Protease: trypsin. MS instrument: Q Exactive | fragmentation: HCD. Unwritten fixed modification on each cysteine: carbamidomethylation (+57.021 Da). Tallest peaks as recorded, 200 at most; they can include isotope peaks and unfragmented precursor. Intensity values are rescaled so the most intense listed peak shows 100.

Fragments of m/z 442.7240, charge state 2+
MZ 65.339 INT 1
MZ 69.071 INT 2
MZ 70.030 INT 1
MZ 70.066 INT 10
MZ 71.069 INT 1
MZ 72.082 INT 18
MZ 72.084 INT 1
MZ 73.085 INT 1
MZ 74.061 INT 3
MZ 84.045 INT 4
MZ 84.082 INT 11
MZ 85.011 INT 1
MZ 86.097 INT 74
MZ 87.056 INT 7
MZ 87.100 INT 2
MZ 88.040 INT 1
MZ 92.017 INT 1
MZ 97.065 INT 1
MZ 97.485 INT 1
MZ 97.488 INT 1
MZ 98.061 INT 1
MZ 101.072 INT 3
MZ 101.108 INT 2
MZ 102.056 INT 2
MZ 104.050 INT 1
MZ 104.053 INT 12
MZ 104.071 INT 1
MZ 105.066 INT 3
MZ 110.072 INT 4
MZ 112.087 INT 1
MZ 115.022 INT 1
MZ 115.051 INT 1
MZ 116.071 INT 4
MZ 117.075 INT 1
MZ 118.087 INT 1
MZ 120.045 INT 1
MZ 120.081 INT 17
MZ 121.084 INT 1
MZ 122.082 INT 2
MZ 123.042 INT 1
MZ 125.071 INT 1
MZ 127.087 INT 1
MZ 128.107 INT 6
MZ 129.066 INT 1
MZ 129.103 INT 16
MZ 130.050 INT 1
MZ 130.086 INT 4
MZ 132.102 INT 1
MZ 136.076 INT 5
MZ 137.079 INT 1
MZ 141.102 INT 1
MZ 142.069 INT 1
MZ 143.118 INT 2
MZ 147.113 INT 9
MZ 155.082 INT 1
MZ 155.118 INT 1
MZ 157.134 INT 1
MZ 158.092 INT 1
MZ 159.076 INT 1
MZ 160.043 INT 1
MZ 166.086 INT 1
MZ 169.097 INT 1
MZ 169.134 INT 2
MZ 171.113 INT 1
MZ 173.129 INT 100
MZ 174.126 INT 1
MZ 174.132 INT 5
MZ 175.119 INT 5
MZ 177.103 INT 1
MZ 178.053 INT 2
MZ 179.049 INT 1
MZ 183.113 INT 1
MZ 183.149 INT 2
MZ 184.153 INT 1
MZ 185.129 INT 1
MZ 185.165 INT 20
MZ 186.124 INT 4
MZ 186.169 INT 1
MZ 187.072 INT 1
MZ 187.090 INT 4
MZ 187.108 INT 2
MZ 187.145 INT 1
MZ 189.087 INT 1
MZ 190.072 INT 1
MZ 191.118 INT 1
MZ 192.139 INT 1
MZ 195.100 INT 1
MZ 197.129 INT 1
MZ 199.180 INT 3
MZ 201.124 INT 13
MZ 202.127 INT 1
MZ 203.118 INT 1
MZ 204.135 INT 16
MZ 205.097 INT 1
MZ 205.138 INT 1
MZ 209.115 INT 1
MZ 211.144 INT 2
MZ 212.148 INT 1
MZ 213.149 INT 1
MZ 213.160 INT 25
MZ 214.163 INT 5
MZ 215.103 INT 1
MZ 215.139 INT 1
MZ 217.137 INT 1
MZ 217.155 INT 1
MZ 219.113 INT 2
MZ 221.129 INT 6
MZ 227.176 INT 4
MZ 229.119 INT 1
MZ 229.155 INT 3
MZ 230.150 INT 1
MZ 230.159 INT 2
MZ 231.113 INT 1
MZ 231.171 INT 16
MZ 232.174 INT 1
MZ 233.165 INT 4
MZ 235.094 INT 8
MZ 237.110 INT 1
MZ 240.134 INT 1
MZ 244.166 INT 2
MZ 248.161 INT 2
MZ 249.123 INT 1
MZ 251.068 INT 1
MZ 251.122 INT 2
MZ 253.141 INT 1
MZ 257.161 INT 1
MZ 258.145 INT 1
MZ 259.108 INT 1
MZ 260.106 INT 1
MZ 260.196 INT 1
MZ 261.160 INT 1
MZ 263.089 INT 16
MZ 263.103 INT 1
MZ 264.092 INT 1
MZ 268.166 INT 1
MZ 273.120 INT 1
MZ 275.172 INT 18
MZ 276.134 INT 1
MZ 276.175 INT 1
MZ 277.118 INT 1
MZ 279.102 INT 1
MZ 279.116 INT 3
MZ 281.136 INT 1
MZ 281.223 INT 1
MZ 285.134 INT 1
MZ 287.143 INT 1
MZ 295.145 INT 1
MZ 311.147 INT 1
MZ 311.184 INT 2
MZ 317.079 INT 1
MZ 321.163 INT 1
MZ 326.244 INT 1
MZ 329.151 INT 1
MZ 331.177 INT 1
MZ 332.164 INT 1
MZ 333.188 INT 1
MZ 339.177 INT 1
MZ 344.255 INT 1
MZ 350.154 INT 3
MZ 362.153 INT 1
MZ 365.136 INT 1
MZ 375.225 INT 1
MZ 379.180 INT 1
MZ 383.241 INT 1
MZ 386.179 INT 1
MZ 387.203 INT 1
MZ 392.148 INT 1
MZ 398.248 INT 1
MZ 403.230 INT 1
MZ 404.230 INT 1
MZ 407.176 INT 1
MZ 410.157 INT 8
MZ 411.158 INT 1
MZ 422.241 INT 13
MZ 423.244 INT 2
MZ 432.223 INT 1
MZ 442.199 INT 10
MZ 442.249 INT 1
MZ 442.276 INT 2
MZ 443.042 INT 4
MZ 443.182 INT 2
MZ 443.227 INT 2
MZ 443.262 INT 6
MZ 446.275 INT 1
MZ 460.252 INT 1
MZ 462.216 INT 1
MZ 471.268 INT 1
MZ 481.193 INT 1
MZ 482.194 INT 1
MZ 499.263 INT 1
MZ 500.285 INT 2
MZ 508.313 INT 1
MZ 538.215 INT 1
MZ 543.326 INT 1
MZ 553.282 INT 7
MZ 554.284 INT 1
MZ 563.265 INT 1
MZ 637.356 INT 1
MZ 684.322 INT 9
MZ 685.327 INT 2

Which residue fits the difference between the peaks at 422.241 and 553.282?
The gap amounts to 131.041; the matching residue is methionine (M) at residue mass 131.040.

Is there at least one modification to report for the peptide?
Negative.

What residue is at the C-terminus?
Lysine [K].

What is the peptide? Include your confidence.
1. SIMMFAGK (confidence 99%)

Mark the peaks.
147.113 y1+; 204.135 y2+; 275.172 y3+; 422.241 y4+; 553.282 y5+; 684.322 y6+; 201.124 b2+; 332.164 b3+; 129.103 y1-H2O+; 130.086 y1-NH3+; 186.124 y2-H2O+; 187.108 y2-NH3+; 257.161 y3-H2O+; 258.145 y3-NH3+; 404.230 y4-H2O+; 183.113 b2-H2O+; 173.129 a2+; 101.072 internal-AG-CO; 129.066 internal-AG; 191.118 internal-FA-CO; 219.113 internal-FA; 235.094 internal-MM-CO; 251.122 internal-MF-CO; 263.089 internal-MM; 276.134 internal-FAG; 279.116 internal-MF; 350.154 internal-MFA; 407.176 internal-MFAG; 410.157 internal-MMF; 481.193 internal-MMFA; 84.082 Imm-K-NH3; 86.097 Imm-L/I; 101.108 Imm-K; 104.053 Imm-M; 120.081 Imm-F; 87.100 Imm-L/I iso1; 121.084 Imm-F iso1; 174.132 a2+ iso1; 202.127 b2+ iso1; 205.138 y2+ iso1; 264.092 internal-MM iso1; 276.175 y3+ iso1; 411.158 internal-MMF iso1; 423.244 y4+ iso1; 482.194 internal-MMFA iso1; 554.284 y5+ iso1; 685.327 y6+ iso1

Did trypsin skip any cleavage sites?
Missed cleavages: none.